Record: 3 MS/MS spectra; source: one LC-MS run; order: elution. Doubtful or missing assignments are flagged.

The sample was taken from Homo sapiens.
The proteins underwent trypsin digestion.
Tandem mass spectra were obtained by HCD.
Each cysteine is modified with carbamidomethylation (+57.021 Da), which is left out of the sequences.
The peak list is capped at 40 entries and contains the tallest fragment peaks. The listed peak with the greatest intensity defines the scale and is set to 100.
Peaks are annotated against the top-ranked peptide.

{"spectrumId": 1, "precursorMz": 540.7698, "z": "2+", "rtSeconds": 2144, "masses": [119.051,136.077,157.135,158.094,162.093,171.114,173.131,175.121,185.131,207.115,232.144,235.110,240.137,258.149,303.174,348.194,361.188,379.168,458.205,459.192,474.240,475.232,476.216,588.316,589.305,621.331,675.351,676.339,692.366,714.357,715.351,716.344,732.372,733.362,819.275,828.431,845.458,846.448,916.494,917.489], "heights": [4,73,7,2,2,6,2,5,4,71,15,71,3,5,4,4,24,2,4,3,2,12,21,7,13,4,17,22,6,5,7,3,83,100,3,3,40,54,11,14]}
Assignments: 175.12: y1 +R | 232.14: y2 +G | 361.19: y3 +E | 476.22: y4 +N(deam) | 589.31: y5 +L | 676.34: y6 +S | 733.36: y7 +G | 846.45: y8 +I | 917.49: y9 +A | 235.11: b2 +YA | 348.19: b3 +I | 158.09: y1-NH3 | 458.21: y4-H2O | 459.19: y4-NH3 | 715.35: y7-H2O | 716.34: y7-NH3 | 828.43: y8-H2O | 474.24: b5-H2O | 207.12: a2 | 157.14: internal-AI-CO | 171.11: internal-IG | 185.13: internal-AI | 240.14: internal-IGS-H2O | 258.15: internal-IGS | 136.08: immonium Y
Putative peptide: YAIGSLN(deam)EGR
Reliability: likely, 80%
Other possibilities: YAIGSLNEGR with an M+1 precursor - long shot, 10%
Either deamidation, or the instrument picked a heavier isotope.

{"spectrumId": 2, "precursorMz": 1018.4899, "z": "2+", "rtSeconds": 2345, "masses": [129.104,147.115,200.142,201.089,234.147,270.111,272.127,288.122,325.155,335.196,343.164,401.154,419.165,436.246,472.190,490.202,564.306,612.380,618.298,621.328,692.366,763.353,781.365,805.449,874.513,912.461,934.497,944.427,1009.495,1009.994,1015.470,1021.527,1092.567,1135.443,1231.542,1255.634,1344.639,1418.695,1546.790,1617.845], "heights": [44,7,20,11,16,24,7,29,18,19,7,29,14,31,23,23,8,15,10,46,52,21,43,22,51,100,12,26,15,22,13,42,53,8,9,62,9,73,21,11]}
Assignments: 147.12: y1 +K | 234.15: y2 +S | 335.20: y3 +T | 436.25: y4 +T | 564.31: y5 +Q | 621.33: y6 +G | 692.37: y7 +A | 805.45: y8 +I | 934.50: y9 +E | 1021.53: y10 +S | 1092.57: y11 +A | 1255.63: y12 +Y | 1418.70: y13 +Y | 1546.79: y14 +K | 1617.85: y15 +A | 201.09: b2 +EA | 288.12: b3 +S | 419.17: b4 +M | 490.20: b5 +A | 618.30: b6 +K | 781.37: b7 +Y | 944.43: b8 +Y | 1015.47: b9 +A | 1231.54: b11 +SE | 1344.64: b12 +I | 129.10: y1-H2O | 270.11: b3-H2O | 401.15: b4-H2O | 472.19: b5-H2O | 763.35: b7-H2O | 1009.50: prec-H2O++ | 200.14: internal-AK | 1009.99: prec-H2O++ 13C
Putative peptide: EASMAKYYASEIAGQTTSK
Reliability: near certain, 99%
Other possibilities: none

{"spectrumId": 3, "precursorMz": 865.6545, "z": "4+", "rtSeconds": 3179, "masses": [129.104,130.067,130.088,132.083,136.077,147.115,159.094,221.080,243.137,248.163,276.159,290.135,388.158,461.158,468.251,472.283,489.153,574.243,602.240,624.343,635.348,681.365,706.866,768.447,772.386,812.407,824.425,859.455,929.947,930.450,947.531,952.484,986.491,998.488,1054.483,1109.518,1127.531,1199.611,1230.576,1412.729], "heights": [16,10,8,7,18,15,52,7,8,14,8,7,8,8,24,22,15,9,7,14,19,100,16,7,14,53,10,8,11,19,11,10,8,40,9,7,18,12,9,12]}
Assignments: 147.12: y1 +K | 248.16: y2 +T | 468.25: y4 +GY | 624.34: y6 +GV | 681.37: y7 +G | 812.41: y8 +M | 998.49: y9 +W | 1127.53: y10 +E | 129.10: y1-H2O | 130.09: y1-NH3 | 1109.52: y10-H2O | 243.14: internal-EI | 136.08: immonium Y | 159.09: immonium W
Putative peptide: (ac)-EASMAKYYASEIAGQTTSKCIEWMGGVGYTK
Reliability: very likely, 90%
Other possibilities: none